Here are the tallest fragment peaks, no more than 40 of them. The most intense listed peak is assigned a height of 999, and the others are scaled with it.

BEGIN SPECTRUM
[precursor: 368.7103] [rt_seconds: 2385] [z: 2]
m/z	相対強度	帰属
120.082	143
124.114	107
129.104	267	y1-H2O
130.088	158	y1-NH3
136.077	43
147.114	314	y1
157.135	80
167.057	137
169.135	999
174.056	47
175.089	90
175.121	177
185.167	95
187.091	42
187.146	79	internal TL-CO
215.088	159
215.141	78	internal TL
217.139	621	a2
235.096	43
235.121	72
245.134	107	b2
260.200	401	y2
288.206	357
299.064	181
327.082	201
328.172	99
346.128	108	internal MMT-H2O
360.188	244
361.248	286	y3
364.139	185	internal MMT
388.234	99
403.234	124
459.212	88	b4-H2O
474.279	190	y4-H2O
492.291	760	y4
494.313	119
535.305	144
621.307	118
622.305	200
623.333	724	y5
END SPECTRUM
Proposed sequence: LMMTLK 0.90; or IMMTLK 0.10
Neutral mass: 735.406 Da
Order not shown by the fragments: none

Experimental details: Taxon: Homo sapiens. Peptides were generated by digestion with trypsin. Spectra were acquired by HCD fragmentation.